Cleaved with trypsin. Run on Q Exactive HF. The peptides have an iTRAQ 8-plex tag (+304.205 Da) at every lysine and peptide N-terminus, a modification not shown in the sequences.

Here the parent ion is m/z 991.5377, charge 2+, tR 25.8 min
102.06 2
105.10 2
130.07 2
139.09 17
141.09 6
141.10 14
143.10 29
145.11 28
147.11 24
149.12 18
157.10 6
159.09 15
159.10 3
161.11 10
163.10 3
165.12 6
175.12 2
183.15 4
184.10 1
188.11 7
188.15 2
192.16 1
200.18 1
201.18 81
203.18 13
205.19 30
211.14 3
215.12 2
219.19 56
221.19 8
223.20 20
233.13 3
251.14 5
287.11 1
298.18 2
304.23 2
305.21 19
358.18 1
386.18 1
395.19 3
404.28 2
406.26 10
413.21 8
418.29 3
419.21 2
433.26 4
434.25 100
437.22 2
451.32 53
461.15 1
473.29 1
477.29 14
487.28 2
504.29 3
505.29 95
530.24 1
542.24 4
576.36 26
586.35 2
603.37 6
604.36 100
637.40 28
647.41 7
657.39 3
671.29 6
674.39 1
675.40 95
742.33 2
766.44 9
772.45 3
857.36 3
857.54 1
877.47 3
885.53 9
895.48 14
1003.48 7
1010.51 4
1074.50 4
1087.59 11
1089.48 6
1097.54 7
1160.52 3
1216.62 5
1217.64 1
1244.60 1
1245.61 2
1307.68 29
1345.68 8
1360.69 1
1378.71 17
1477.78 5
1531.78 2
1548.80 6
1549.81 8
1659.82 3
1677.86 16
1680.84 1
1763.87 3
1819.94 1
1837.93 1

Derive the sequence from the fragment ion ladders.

Precursor (2+) at m/z 991.5377: neutral mass 1981.061 Da.

Reading from the C-terminal end, the y series starts at water plus a proton (19.018):
y1 451.32: +432.30 = K(+304.21)
y2 637.40: +186.08 = W
y3 766.44: +129.04 = E
y4 895.48: +129.04 = E
y5 1010.51: +115.03 = D
y6 1097.54: +87.03 = S
y8 1307.68: +210.14 = a gap that may be L/I + P (this step gives no order)
y9 1378.71: +71.03 = A
y10 1477.78: +99.07 = V
Difference between MH+ and the last y ion: 504.29 = a gap that may be A + E, after taking off the terminal +304.21 (this step gives no order)

From the N-terminus, the b series, with one proton (1.007) as its origin:
b1 434.25: +433.24 = E with the terminal +304.21
b2 505.29: +71.04 = A
b3 604.36: +99.07 = V
b4 675.40: +71.04 = A
b5 772.45: +97.05 = P
b6 885.53: +113.08 = L/I
b8 1087.59: +202.06 = a gap that may be A + M, or C + V, or D + S (this step gives no order)
b9 1216.62: +129.03 = E
MH+ - H2O - last b ion: 747.44 = an unassigned stretch

Spectrum assigned to EAVAPLSDEEWK (calc. 1981.062 Da). The masses do not tell L from I, so that choice is not read from the ladders.

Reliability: firm
Annotation: immonium E 102.06, immonium W 159.09, int(PL-CO) 183.15, int(PL) 211.14, int(PLS) 298.18, intact tag 305.21, a1 406.26, int(PLSD) 413.21, b1 434.25, y1 451.32, int(SDEE) 461.15, a2 477.29, b2-H2O 487.28, b2 505.29, int(PLSDE) 542.24, a3 576.36, b3-H2O 586.35, b3 604.36, y2 637.40, b4-H2O 657.39, int(PLSDEE) 671.29, b4 675.40, y3 766.44, b5 772.45, a6 857.54, y4-H2O 877.47, b6 885.53, y4 895.48, y5 1010.51, b8 1087.59, y6 1097.54, b9 1216.62, y8 1307.68, b10 1345.68, y9-H2O 1360.69, y9 1378.71, y10 1477.78, y11 1548.80, y11 M+1 1549.81